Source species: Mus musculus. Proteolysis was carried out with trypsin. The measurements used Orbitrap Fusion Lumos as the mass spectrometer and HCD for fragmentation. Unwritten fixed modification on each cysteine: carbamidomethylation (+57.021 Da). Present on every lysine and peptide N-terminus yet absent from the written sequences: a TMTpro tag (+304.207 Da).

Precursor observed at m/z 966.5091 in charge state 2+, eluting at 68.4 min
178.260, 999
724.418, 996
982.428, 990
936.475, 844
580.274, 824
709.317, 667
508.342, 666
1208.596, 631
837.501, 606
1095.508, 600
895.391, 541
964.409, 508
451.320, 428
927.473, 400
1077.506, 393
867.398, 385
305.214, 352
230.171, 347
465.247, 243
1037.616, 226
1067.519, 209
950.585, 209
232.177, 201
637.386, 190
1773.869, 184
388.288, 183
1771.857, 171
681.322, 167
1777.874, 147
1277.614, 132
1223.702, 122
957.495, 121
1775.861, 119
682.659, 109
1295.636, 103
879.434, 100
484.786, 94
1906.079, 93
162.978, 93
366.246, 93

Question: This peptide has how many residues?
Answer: The peptide has 11 residues.

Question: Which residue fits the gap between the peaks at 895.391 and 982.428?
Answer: The interval measures 87.037 and matches serine (S), residue mass 87.032.

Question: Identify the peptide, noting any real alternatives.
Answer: CDEWSIISEGK 0.99

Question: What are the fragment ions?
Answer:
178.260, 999 unassigned
724.418, 996 y4
982.428, 990 b5
936.475, 844 unassigned
580.274, 824 b2
709.317, 667 b3
508.342, 666 y2
1208.596, 631 b7
837.501, 606 y5
1095.508, 600 b6
895.391, 541 b4
964.409, 508 b5-18
451.320, 428 y1
927.473, 400 unassigned
1077.506, 393 b6-18
867.398, 385 a4
305.214, 352 tag ion
230.171, 347 unassigned
465.247, 243 b1
1037.616, 226 y7
1067.519, 209 a6
950.585, 209 y6
232.177, 201 unassigned
637.386, 190 y3
1773.869, 184 unassigned
388.288, 183 unassigned
1771.857, 171 unassigned
681.322, 167 a3
1777.874, 147 unassigned
1277.614, 132 b8-18
1223.702, 122 y8
957.495, 121 prec-18^2
1775.861, 119 unassigned
682.659, 109 unassigned
1295.636, 103 b8
879.434, 100 unassigned
484.786, 94 unassigned
1906.079, 93 unassigned
162.978, 93 unassigned
366.246, 93 unassigned

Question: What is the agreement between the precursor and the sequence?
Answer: Theoretical m/z 966.5051; mass error +4.2 ppm.

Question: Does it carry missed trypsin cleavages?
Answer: None.

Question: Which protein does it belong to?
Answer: Serotransferrin (Tf, Q921I1), residues 373 to 383; the same sequence is also encoded elsewhere (other genes: 1).